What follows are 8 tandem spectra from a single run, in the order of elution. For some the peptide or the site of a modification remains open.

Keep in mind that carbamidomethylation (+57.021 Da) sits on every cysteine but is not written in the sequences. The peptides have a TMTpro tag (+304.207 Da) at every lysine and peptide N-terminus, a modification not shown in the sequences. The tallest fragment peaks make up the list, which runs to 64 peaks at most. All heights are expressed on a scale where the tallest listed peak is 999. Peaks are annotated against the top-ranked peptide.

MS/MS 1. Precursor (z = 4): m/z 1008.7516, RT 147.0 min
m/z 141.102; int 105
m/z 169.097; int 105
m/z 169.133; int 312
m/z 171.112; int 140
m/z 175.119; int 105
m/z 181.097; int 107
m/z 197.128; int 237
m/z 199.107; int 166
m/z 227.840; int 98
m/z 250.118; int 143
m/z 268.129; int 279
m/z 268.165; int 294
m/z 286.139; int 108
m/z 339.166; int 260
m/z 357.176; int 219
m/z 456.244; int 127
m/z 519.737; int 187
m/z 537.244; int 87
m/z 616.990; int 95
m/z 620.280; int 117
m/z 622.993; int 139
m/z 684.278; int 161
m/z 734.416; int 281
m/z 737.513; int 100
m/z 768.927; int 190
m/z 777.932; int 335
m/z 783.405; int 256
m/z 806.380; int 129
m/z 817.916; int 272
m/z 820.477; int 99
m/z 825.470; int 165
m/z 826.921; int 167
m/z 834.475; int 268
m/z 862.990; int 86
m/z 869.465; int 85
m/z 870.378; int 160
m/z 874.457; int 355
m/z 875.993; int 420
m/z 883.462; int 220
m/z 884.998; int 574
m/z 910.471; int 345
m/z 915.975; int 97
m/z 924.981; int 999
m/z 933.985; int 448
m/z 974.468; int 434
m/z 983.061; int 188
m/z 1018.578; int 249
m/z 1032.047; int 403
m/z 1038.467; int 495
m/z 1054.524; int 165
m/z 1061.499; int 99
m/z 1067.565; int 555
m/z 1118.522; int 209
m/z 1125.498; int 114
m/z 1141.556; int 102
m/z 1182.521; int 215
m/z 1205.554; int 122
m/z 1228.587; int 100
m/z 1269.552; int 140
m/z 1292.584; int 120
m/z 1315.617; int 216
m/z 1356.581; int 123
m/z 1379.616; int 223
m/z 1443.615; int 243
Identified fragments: y1 +R = 175.119 | y4 +TNM(ox) = 537.244 | y5 +M(ox) = 684.278 | y7 +SV = 870.378 | y9 +PA = 1038.467 | y9++ = 519.737 | y10 +S = 1125.498 | y11 +G = 1182.521 | y12 +S = 1269.552 | y13 +S = 1356.581 | y14 +S = 1443.615 | b1 +K = 737.513 | b9++ = 783.405 | b10++ +S = 826.921 | b11++ +I = 883.462 | b12++ +T = 933.985 | b14++ +PV = 1032.047 | b15++ +A = 1067.565 | y5-CH4SO = 620.280 | y7-CH4SO = 806.380 | y9-CH4SO = 974.468 | y10-CH4SO = 1061.499 | y11-CH4SO = 1118.522 | y12-CH4SO = 1205.554 | y13-CH4SO = 1292.584 | y14-CH4SO = 1379.616 | b9-H3PO4++ = 734.416 | b10-H3PO4++ = 777.932 | b10-H2O++ = 817.916 | b11-H3PO4++ = 834.475 | b11-H2O++ = 874.457 | b12-H3PO4++ = 884.998 | b12-H2O++ = 924.981 | b14-H3PO4++ = 983.061 | b15-H3PO4++ = 1018.578 | internal AP-CO = 141.102 | internal AP = 169.097 | internal PV-CO = 169.133 | internal VA = 171.112 | internal TP-H2O = 181.097 | internal PV = 197.128 | internal TP = 199.107 | internal PTS-H2O = 268.129 | internal PVA = 268.165 | internal PTS = 286.139 | internal APTS = 357.176 | internal PTSAV = 456.244
Peptide matches:
* KLS(ph)TTGSSDSITPVAPTSAVSSSGSPASVM(ox)TNM(ox)R, 0.35
* KLSTTGS(ph)SDSITPVAPTSAVSSSGSPASVM(ox)TNM(ox)R, 0.20
* KLST(ph)TGSSDSITPVAPTSAVSSSGSPASVM(ox)TNM(ox)R, 0.15
* KLSTT(ph)GSSDSITPVAPTSAVSSSGSPASVM(ox)TNM(ox)R, 0.15
Too few site-determining ions to place the modification firmly.
Protein: TSC22 domain family protein 1 (TSC22D1, Q15714); Location: 261-294

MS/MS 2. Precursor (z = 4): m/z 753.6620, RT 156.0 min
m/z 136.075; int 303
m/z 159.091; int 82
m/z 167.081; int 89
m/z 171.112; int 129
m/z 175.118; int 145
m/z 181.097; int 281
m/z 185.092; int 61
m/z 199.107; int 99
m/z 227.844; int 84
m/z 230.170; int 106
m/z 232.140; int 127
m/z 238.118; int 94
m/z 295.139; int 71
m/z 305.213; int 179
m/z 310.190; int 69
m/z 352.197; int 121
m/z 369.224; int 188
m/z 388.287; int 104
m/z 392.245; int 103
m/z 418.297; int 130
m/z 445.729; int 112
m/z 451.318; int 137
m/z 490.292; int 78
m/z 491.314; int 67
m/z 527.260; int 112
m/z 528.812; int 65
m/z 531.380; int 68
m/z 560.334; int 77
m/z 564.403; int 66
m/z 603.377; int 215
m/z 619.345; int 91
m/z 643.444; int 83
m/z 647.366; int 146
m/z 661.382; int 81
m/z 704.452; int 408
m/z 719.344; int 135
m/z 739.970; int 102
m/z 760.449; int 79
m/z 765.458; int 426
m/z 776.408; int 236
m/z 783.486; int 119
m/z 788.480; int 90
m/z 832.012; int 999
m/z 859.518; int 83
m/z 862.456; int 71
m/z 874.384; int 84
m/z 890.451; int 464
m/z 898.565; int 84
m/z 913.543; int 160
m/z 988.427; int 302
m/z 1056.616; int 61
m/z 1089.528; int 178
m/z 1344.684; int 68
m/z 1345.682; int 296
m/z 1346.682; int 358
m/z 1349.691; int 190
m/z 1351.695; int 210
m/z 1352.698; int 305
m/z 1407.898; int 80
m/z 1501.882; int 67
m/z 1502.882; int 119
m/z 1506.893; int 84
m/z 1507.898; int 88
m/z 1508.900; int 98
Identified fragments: y1 +R = 175.118 | y3 +PP = 369.224 | y7 = 765.458 | y10 +PLK = 1407.898 | y10++ = 704.452 | y11++ +A = 739.970 | y12++ +S = 783.486 | y13++ +P = 832.012 | y14++ +Y = 913.543 | b1 +S = 392.245 | b2 +V = 491.314 | b5 +S(ph)SE = 874.384 | b6 +N = 988.427 | y3-NH3 = 352.197 | b3-H3PO4 = 560.334 | b4-H3PO4 = 647.366 | b5-H3PO4 = 776.408 | b6-H3PO4 = 890.451 | internal PS-H2O = 167.081 | internal PT-CO = 171.112 | internal PT-H2O = 181.097 | internal PS = 185.092 | internal PT = 199.107 | internal PLK = 643.444 | internal PSAPLK = 898.565 | imm(Y) = 136.075 | tag ion = 305.213
Peptide matches:
* SVS(ph)SENPTYPSAPLKPVTVPPR, 0.70
* SVSS(ph)ENPTYPSAPLKPVTVPPR, 0.15
Too few site-determining ions to place the modification firmly.
Protein: SH3 domain-containing protein 19 (SH3D19, Q5HYK7); Location: 148-169

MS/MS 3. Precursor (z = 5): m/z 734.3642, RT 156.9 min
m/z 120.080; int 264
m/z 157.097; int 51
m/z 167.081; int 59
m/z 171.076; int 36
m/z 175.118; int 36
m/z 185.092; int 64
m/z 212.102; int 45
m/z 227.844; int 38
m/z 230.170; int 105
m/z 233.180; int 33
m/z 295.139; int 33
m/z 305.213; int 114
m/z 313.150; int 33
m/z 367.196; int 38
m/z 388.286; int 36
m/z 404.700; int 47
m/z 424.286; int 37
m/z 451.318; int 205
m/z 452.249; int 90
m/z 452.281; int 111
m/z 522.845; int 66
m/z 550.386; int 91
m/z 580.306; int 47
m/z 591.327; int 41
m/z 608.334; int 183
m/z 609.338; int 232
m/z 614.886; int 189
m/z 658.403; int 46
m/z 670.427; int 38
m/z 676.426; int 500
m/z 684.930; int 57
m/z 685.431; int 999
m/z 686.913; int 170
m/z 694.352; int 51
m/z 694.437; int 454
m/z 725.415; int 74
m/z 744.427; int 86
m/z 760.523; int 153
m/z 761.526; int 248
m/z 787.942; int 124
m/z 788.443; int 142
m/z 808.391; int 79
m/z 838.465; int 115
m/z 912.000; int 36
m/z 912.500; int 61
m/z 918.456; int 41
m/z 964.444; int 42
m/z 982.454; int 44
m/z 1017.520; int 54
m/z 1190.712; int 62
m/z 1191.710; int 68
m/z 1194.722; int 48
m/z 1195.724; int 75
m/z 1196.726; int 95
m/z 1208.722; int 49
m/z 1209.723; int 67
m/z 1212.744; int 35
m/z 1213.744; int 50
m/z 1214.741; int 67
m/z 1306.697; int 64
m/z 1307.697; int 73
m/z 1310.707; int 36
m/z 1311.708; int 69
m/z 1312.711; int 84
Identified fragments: y1 +R = 175.118 | y7++ = 522.845 | y9++ +PS = 614.886 | y10++ +S = 658.403 | y11++ +G = 686.913 | y12++ +D = 744.427 | y13++ +S = 787.942 | y14++ +T = 838.465 | y15++ +F = 912.000 | y15+++ = 608.334 | b1 +M(ox) = 452.249 | b2 +Q = 580.306 | b3 +N = 694.352 | b4 +N = 808.391 | b6 +SS = 982.454 | b6-CH4SO = 918.456 | b6-H2O = 964.444 | internal PNT-H2O = 295.139 | internal PNT = 313.150 | imm(F) = 120.080 | tag ion = 305.213 | y13++ 13C = 788.443 | y15++ 13C = 912.500
Peptide matches:
* M(ox)QNNSSPSIS(ph)PNTSFTSDGSPSPLGGIKR, 0.55
* M(ox)QNNSSPS(ph)ISPNTSFTSDGSPSPLGGIKR, 0.15
* M(ox)QNNSSPSISPNTS(ph)FTSDGSPSPLGGIKR, 0.15
* M(ox)QNNSSPSISPNT(ph)SFTSDGSPSPLGGIKR, 0.05
Too few site-determining ions to place the modification firmly.
Protein: 5'-3' exoribonuclease 2 (XRN2, Q9H0D6); Location: 466-494

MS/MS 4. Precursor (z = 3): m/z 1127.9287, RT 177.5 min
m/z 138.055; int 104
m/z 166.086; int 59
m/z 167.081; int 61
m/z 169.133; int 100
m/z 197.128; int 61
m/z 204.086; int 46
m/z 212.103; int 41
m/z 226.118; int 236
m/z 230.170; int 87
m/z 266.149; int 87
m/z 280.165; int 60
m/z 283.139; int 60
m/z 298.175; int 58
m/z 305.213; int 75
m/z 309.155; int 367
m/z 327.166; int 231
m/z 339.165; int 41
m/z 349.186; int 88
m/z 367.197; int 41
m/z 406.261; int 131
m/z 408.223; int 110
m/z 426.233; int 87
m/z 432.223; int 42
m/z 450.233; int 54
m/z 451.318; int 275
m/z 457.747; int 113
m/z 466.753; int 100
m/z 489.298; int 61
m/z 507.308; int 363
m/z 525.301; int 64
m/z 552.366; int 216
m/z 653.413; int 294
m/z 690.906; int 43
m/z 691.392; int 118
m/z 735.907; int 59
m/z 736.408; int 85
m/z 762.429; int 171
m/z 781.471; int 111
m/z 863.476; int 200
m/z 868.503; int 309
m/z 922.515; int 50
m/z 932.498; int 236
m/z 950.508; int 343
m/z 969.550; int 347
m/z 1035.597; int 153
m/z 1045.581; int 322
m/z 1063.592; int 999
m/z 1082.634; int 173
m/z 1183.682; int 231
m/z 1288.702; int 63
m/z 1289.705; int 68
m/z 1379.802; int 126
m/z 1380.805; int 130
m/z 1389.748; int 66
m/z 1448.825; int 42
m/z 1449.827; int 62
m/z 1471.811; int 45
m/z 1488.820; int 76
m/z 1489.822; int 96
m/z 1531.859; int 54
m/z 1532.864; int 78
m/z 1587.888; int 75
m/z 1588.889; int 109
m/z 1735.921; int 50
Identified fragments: y1 +K = 451.318 | y2 +T = 552.366 | y3 +T = 653.413 | y4 +Q = 781.471 | y5 +S = 868.503 | y6 +T = 969.550 | y7 +L = 1082.634 | y8 +T = 1183.682 | y10 +PV = 1379.802 | b1 +T = 406.261 | b2 +T = 507.308 | b4 +PS = 691.392 | b5 +A = 762.429 | b6 +T = 863.476 | b7 +S = 950.508 | b8 +L = 1063.592 | b10 +PQ = 1288.702 | b11 +T = 1389.748 | b12 +V = 1488.820 | b13 +V = 1587.888 | y11-H3PO4 = 1448.825 | b2-H2O = 489.298 | b7-H2O = 932.498 | b8-H2O = 1045.581 | a7 = 922.515 | a8 = 1035.597 | internal PV-CO = 169.133 | internal PV = 197.128 | internal PQ = 226.118 | internal SLP-H2O = 280.165 | internal SLP = 298.175 | internal PQT-H2O = 309.155 | internal PQT = 327.166 | internal SLPQ = 426.233 | internal PQTVV = 525.301 | tag ion = 305.213 | b10 13C = 1289.705 | y10 13C = 1380.805 | y11-H3PO4 13C = 1449.827 | b12 13C = 1489.822 | b13 13C = 1588.889
Peptide matches:
* TTPSATSLPQTVVM(ox)TS(ph)PVTLTSQTTK, 0.95
Precursor error: -0.1 ppm; Protein: Cyclic AMP-dependent transcription factor ATF-1 (ATF1, P18846); Location: 183-208

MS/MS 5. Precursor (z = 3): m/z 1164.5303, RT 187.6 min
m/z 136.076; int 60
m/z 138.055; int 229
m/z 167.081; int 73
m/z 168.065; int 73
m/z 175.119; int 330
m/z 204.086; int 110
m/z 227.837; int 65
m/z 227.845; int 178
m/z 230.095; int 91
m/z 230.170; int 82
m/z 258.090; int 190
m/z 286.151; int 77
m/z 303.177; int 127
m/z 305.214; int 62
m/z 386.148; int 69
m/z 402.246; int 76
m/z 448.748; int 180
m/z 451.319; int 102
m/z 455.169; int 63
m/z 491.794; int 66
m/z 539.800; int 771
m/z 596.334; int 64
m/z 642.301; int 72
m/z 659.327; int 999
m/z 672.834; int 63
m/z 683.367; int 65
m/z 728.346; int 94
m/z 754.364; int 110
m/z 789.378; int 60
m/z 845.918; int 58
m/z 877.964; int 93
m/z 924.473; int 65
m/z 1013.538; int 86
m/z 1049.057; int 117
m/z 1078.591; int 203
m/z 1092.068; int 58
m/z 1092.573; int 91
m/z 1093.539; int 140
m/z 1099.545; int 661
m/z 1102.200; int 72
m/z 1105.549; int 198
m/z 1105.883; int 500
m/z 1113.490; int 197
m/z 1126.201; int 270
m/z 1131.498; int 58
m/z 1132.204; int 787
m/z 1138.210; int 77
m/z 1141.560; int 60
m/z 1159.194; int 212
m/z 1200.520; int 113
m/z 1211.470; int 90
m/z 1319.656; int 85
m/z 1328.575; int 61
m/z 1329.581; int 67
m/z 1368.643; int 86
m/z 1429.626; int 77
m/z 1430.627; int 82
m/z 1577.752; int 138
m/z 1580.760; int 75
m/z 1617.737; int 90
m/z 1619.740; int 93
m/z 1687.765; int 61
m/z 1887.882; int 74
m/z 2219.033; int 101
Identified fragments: y1 +R = 175.119 | y2 +Q = 303.177 | y3 +V = 402.246 | y5 +PC = 659.327 | y9 = 1211.470 | b3 +GSF = 596.334 | b4 +S = 683.367 | b6++ +GR = 448.748 | b10++ = 672.834 | b11++ +Y = 754.364 | y2-NH3 = 286.151 | y5-NH3 = 642.301 | y6-H3PO4 = 728.346 | y9-H3PO4 = 1113.490 | y10-H3PO4 = 1200.520 | y12-H3PO4 = 1328.575 | y13-H3PO4 = 1429.626 | b8-H3PO4 = 1078.591 | b8-H3PO4++ = 539.800 | b13-NH3++ = 845.918 | b20-H3PO4++ = 1092.068 | internal PC-CO = 230.095 | internal PC = 258.090 | internal PCQ = 386.148 | imm(Y) = 136.076 | tag ion = 305.214 | b20-H3PO4++ 13C = 1092.573 | y12-H3PO4 13C = 1329.581 | y13-H3PO4 13C = 1430.627
Peptide matches:
* GSFSGRLS(ph)PAYSLGSLTGASPCQS(ph)PCVQR, 0.99
Precursor error: -1.3 ppm; Protein: Pleckstrin homology-like domain family B member 1 (PHLDB1, Q86UU1); Location: 532-560

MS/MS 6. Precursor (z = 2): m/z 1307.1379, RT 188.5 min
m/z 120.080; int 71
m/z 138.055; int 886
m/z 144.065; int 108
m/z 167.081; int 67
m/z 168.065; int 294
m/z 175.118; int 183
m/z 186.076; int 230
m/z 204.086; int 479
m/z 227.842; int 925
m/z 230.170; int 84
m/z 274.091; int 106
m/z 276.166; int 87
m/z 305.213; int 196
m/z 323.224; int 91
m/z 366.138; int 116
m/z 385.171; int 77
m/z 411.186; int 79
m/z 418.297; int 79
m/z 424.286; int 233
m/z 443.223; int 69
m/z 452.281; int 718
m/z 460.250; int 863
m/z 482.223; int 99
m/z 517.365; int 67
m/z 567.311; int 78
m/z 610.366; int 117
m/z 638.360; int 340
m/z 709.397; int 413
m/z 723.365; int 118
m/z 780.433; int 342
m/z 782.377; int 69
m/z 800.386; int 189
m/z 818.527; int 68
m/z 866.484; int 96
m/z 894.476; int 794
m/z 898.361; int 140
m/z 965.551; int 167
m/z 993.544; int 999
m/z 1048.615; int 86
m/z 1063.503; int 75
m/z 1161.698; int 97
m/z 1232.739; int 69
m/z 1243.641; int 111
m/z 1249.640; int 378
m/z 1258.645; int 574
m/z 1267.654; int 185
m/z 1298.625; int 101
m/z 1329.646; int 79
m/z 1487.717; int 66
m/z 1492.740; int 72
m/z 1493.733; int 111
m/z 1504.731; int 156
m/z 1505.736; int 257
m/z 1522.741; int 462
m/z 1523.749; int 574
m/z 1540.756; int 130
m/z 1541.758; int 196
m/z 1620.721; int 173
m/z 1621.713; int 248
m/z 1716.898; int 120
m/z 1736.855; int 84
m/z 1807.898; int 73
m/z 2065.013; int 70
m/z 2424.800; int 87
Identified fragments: y1 +R = 175.118 | y2 +T = 276.166 | y4 +PS = 460.250 | y8 = 898.361 | y15 = 1620.721 | b1 +F = 452.281 | b2 +W = 638.360 | b3 +A = 709.397 | b4 +A = 780.433 | b5 +N = 894.476 | b6 +V = 993.544 | y4-NH3 = 443.223 | y8-H3PO4 = 800.386 | y15-H3PO4 = 1522.741 | a1 = 424.286 | a2 = 610.366 | a5 = 866.484 | a6 = 965.551 | p-NH3++ = 1298.625 | internal PSEA = 385.171 | internal PPSE = 411.186 | internal PPSEA = 482.223 | imm(F) = 120.080 | tag ion = 305.213 | y15-H3PO4 13C = 1523.749 | y15 13C = 1621.713
Peptide matches:
* FWAANVPPSEALQPSSS(ph)PSTR, 0.80
* FWAANVPPSEALQPSS(ph)SPSTR, 0.10
* FWAANVPPSEALQPS(ph)SSPSTR, 0.05
Too few site-determining ions to place the modification firmly.
Protein: Arf-GAP with Rho-GAP domain, ANK repeat and PH domain-containing protein 1 (ARAP1, Q96P48); Location: 616-636

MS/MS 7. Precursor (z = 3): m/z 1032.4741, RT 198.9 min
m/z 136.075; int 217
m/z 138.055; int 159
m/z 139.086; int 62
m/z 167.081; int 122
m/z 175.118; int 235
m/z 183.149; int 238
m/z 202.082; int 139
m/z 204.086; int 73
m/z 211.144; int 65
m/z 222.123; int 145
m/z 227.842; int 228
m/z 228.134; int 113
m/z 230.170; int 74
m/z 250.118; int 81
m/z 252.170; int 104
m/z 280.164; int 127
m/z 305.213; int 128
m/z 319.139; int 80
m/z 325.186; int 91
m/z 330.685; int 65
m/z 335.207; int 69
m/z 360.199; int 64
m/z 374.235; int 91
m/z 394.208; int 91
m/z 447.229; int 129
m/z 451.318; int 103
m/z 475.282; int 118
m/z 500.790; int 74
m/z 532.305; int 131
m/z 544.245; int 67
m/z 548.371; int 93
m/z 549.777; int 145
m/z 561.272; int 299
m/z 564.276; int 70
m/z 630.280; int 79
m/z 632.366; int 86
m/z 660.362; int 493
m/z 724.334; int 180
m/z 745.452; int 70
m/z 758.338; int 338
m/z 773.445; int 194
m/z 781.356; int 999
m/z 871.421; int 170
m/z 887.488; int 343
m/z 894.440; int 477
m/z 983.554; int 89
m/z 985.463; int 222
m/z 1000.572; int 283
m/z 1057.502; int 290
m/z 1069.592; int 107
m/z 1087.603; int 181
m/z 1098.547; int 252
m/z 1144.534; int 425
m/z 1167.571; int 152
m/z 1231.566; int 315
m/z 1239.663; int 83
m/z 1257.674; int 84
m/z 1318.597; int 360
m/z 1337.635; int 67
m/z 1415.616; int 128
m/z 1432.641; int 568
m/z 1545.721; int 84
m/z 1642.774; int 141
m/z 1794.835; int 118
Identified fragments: y1 +R = 175.118 | y3 +NA = 360.199 | y4 +S = 447.229 | y5 +N = 561.272 | y6 +Y = 724.334 | y7 +G = 781.356 | y8 +L = 894.440 | y9 +Y = 1057.502 | y10 +S = 1144.534 | y11 +S = 1231.566 | y12 +S = 1318.597 | y13 +N = 1432.641 | y14 +I = 1545.721 | y15 +P = 1642.774 | b3 +S(ph)TG = 630.280 | b4 +Q = 758.338 | b5 +L = 871.421 | b6 +N = 985.463 | b7 +L = 1098.547 | y5-NH3 = 544.245 | y13-NH3 = 1415.616 | b2-H3PO4 = 475.282 | b3-H3PO4 = 532.305 | b4-H3PO4 = 660.362 | b5-H3PO4 = 773.445 | b6-H3PO4 = 887.488 | b7-H3PO4 = 1000.572 | b8-H3PO4 = 1087.603 | b8-H2O = 1167.571 | internal PI-CO = 183.149 | internal NS = 202.082 | internal PI = 211.144 | internal LN = 228.134 | internal PIN = 325.186 | imm(Y) = 136.075 | tag ion = 305.213
Peptide matches:
* S(ph)TGQLNLSTS(ph)PINSSSYLGYNSNAR, 0.75
* ST(ph)GQLNLSTS(ph)PINSSSYLGYNSNAR, 0.15
Too few site-determining ions to place the modification firmly.
Protein: Protein furry homolog-like (FRYL, O94915); Location: 1914-1938

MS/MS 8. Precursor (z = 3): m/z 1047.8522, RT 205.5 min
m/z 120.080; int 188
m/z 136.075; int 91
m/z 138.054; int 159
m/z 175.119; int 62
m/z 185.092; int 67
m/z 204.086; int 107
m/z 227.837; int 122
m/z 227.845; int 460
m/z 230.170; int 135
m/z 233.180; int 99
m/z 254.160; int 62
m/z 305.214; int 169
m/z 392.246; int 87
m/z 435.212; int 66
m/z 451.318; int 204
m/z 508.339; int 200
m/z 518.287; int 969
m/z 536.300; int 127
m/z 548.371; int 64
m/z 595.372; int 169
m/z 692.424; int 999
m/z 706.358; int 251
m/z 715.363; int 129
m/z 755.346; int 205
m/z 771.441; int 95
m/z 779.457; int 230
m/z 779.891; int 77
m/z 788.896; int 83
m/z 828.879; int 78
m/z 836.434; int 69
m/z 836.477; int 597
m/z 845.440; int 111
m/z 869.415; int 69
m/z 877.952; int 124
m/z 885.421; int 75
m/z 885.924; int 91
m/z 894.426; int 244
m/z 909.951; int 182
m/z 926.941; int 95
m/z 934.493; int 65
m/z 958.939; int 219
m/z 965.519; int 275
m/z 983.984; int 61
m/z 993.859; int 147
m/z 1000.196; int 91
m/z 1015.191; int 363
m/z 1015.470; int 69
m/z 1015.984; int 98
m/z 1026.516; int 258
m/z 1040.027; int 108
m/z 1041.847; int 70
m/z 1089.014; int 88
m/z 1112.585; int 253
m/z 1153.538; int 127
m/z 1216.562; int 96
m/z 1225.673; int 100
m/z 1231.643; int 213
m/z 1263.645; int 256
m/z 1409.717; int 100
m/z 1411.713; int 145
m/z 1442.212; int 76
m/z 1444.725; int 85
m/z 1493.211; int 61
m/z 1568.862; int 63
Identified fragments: y1 +K = 451.318 | y2 +G = 508.339 | y3 +S = 595.372 | y4 +P = 692.424 | y5 +S = 779.457 | y6 +G = 836.477 | y7 +E = 965.519 | y8 +F = 1112.585 | y9 +L = 1225.673 | y20++ = 1263.645 | b1 +S = 392.246 | b5 = 869.415 | b5++ = 435.212 | b11++ = 755.346 | b12++ +F = 828.879 | b13++ +L = 885.421 | b14++ +M(ox) = 958.939 | b16++ +LF = 1089.014 | b17++ +E = 1153.538 | y12-CH4SO = 1568.862 | y20-CH4SO++ = 1231.643 | b3-H3PO4 = 518.287 | b5-H3PO4 = 771.441 | b11-H3PO4 = 1411.713 | b11-H3PO4++ = 706.358 | b12-H3PO4++ = 779.891 | b13-H3PO4++ = 836.434 | b14-H3PO4++ = 909.951 | b16-H3PO4++ = 1040.027 | b19-H2O++ = 1216.562 | p-H3PO4+++ = 1015.191 | p-CH4SO+++ = 1026.516 | p-H2O+++ = 1041.847 | internal SP = 185.092 | internal PR = 254.160 | imm(F) = 120.080 | tag ion = 305.214 | b13++ 13C = 885.924
Peptide matches:
* SGS(ph)PRPTEPTDFLM(ox)LFEGSPSGK, 0.98
Precursor error: -1.2 ppm; Protein: Centrosomal protein of 131 kDa (CEP131, Q9UPN4); Location: 87-109

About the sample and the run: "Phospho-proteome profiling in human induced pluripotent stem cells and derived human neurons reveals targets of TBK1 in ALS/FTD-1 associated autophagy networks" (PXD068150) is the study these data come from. Sample species: Homo sapiens. Sample details: method: TMTpro 18-plex, Orbitrap HCD MS2. The protein sample was treated with trypsin for digestion. Fragmentation by HCD.